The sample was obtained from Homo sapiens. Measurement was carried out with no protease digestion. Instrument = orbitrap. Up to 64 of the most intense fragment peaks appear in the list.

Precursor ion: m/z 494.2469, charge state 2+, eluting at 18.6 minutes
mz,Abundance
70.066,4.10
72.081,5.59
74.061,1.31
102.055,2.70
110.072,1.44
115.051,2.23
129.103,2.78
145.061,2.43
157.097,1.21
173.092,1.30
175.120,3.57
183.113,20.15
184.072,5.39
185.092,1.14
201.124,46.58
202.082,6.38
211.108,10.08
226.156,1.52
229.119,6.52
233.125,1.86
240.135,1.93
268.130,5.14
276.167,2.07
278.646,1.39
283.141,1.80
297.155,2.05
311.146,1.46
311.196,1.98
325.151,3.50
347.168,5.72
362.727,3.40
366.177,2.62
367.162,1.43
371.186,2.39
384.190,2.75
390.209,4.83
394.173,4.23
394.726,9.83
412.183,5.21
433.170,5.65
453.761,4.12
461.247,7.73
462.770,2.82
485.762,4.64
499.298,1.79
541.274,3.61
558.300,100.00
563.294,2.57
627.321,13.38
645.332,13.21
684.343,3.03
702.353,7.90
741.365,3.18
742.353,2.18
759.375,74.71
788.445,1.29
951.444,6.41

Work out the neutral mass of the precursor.
In daltons, 986.479, from (m/z − 1.00728) × 2.

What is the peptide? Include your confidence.
EVGGSPANTR (0.99)

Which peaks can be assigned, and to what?
y5 = 558.300, y8 = 759.375, a2 = 201.124, y6-H2O = 627.321, y6 = 645.332, b2-H2O = 211.108, y7 = 702.353, y4 = 461.247, b2 = 229.119, int GGS = 202.082, V immonium = 72.081, int GGS-H2O = 184.072, b5-H2O = 412.183, b3-H2O = 268.130, y3 = 390.209, P immonium = 70.066, y5-NH3 = 541.274, y1 = 175.120, b4-H2O = 325.151, y8-H2O = 741.365, y7-H2O = 684.343, int VG-CO = 129.103, int PANT = 384.190, a1 = 102.055, int GS = 145.061, y8-H2O 2+ = 371.186, int GG = 115.051, y8-NH3 = 742.353, y2 = 276.167, int PAN = 283.141, T immonium = 74.061, int VG = 157.097, int SP = 185.092

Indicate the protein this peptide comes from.
Protein phosphatase 3 catalytic subunit alpha (PPP3CA, Q08209), residues 103 to 112 (shared; other genes: 1).

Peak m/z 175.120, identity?
Assignment for m/z 175.120: y1, i.e. the last residue (R), charge 1+.

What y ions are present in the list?
y1, y2, y3, y4, y5, y6, y7 and y8.

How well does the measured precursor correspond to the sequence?
The calculated m/z comes out at 494.2463, for an error of +1.1 ppm.